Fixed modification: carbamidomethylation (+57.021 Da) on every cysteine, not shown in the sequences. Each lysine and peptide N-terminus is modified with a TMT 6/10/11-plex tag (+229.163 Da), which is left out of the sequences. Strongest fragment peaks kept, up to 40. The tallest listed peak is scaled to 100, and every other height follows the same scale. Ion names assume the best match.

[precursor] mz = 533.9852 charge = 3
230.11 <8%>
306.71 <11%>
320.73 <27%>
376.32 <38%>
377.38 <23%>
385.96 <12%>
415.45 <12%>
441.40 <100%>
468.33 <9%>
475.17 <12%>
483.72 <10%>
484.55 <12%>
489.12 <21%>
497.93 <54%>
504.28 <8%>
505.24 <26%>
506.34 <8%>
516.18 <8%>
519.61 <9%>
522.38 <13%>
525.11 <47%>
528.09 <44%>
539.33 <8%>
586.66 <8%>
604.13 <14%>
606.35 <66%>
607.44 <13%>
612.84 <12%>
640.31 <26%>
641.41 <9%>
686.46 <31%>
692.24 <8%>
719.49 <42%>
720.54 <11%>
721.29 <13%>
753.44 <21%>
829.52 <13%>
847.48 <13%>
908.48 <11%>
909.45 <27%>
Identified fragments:
m/z 376.32: y1 +K
m/z 505.24: y2 +E
m/z 606.35: y3 +T
m/z 719.49: y4 +L
m/z 847.48: y5 +Q
m/z 640.31: b3 +CLH
m/z 320.73: b3²⁺
m/z 753.44: b4 +L
m/z 441.40: b5²⁺ +Q
m/z 497.93: b6²⁺ +L
m/z 612.84: b8²⁺ +TE
m/z 829.52: y5-H2O
m/z 539.33: b7-H2O²⁺
m/z 475.17: a2
m/z 528.09: precursor-H2O³⁺
m/z 506.34: y2 isotope
m/z 607.44: y3 isotope
m/z 641.41: b3 isotope
m/z 720.54: y4 isotope
Best match: CLHLQLTEK
Confidence in the match: secure
Modifications: only the fixed ones | Theoretical neutral mass: 1598.9220 Da | Precursor mass error: +7.4 ppm | Explained intensity: 63% | Backbone bonds with an ion: 6 of 8 | Measured neutral mass: 1598.934 Da | Stretches of unproven order: C1-H3

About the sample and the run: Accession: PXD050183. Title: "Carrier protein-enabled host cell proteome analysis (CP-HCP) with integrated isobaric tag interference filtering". The sample analysed here came from Escherichia coli. Sample details: strain: DH5-alpha; material: cell lysate digest; medium: LB broth. Proteolysis: trypsin. These are CID spectra acquired on Orbitrap Fusion. Fragments were measured at unit resolution, so match them within 0.5 m/z.